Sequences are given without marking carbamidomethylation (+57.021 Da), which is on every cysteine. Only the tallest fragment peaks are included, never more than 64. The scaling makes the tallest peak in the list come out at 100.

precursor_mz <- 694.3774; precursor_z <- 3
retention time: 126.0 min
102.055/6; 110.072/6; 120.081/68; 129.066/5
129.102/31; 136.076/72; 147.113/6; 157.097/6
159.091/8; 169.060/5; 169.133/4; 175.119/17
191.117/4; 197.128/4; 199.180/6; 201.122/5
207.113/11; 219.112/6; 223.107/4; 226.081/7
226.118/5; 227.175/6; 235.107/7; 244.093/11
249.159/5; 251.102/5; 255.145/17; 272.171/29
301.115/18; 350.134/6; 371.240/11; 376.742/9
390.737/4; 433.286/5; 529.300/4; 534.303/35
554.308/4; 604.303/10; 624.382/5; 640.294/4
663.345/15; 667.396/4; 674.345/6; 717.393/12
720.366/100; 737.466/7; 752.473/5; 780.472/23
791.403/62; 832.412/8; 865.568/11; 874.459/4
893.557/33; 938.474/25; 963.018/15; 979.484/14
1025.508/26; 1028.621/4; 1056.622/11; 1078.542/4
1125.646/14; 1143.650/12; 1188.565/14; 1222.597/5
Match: GVGPSRLLIYSFAGEYVPR
Estimated confidence: 99%
Runners-up: none
Mods: none | Error: -0.1 ppm | Share of listed intensity explained: 80% | Precursor neutral mass: 2080.110 Da | Stretches of unproven order: G1-V2, G3-R6
Peak identities: 720.366 = y6, 136.076 = imm(Y), 120.081 = imm(F), 791.403 = y7, 534.303 = y4, 893.557 = b9, 129.102 = a2, 272.171 = y2, 1025.508 = y9, 938.474 = y8, 780.472 = b8, 175.119 = y1, 255.145 = y2-NH3, 963.018 = y17²⁺, 663.345 = y5, 1125.646 = b11-H2O, 1188.565 = y10, 1143.650 = b11, 207.113 = int(SF-CO), 1056.622 = b10, 371.240 = y3, 235.107 = int(SF), 227.175 = int(LL), 199.180 = int(LL-CO), 350.134 = int(GEY), 102.055 = imm(E), 219.112 = int(FA), 157.097 = b2, 251.102 = int(YS), 752.473 = a8, 129.066 = int(AG), 223.107 = int(YS-CO), 1028.621 = a10, 169.133 = int(VP-CO), 191.117 = int(FA-CO), 390.737 = b8²⁺, 197.128 = int(VP), 554.308 = b6

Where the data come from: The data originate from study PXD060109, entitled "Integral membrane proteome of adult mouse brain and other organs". The sample comes from Mus musculus. Sample details: genotype: wild type; material: forebrain; extract: integral membrane fraction (carbonate-extracted); time: adult. Digestion of the proteins employed trypsin.